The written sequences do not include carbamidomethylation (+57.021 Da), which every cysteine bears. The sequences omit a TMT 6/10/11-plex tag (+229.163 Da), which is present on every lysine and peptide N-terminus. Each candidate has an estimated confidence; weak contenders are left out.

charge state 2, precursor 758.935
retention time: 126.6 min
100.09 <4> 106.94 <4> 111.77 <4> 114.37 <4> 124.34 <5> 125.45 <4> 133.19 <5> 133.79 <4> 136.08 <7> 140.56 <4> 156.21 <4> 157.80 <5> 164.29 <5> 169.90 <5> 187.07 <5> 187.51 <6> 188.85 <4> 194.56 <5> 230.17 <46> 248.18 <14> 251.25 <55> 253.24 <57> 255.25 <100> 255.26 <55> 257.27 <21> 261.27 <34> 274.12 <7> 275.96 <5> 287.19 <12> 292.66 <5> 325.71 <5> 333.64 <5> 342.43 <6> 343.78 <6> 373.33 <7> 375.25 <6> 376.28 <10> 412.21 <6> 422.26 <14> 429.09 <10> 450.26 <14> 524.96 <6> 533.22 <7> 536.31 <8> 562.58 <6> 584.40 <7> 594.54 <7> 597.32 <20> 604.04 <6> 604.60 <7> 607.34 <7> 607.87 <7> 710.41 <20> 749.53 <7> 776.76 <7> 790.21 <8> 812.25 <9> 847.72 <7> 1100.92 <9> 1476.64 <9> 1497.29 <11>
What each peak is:
| m/z | ion |
|---|---|
| 230.17 | intact tag |
| 597.32 | b3 |
| 710.41 | b4 |
| 450.26 | b2 |
| 422.26 | a2 |
| 287.19 | b1 |
| 376.28 | y1 |
| 536.31 | y2 |
| 136.08 | Y immonium |
| 607.34 | y3 |
Likeliest peptide: GYFLISACK
P(correct): 90%
Intensity explained: 21%
Bonds covered: 7 of 8
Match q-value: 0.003
Protein match: Serine-threonine kinase receptor-associated protein (A0A3Q2DG31)
Protein positions: 29-37
Taxon: Cyprinodon variegatus
Specificity: one end was not made by the enzyme
Order not shown by the fragments: I5-S6

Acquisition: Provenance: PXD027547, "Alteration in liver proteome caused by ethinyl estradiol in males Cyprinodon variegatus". The sample derives from Cyprinodon variegatus. Recorded for this sample: run type: fraction series; material: liver; sex: male; TMT mix: 5 ethinyl estradiol 100 ng/L pools and 5 solvent control (DMSO) pools; time: 7 days exposure. For digestion, trypsin was used. Mass spectrometer used: LTQ Orbitrap Elite.